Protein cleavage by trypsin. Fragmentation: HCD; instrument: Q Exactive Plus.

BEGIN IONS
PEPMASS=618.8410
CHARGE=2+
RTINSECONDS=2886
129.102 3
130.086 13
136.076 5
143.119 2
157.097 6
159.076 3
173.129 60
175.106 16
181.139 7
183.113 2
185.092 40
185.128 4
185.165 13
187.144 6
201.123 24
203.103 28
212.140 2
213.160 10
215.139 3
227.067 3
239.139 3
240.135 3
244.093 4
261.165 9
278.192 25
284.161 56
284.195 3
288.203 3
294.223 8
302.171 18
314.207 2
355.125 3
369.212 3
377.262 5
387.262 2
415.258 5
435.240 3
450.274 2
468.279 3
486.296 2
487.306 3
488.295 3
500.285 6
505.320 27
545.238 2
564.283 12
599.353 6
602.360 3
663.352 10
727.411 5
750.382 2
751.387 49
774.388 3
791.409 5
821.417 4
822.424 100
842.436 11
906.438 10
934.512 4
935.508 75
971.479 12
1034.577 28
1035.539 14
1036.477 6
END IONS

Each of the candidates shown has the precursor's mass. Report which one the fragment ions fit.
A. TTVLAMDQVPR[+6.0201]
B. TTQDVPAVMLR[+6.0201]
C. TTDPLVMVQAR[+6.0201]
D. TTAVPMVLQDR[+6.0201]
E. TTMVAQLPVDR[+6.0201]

Option A.

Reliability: 99%
Marked peaks:
173.129: internal-TV-CO
175.106: a2
181.139: y1
183.113: internal-TV-H2O
185.092: b2-H2O
185.128: internal-LA
185.165: internal-VL-CO
201.123: internal-TV
203.103: b2
213.160: internal-VL
244.093: internal-DQ
261.165: y2-NH3
278.192: y2
284.161: b3-H2O
284.195: internal-VLA
302.171: b3
314.207: internal-TVL
377.262: y3
387.262: a4
415.258: b4
468.279: b5-H2O
486.296: b5
487.306: y4-H2O
488.295: y4-NH3
505.320: y4
751.387: y6
822.424: y7
935.508: y8
1034.577: y9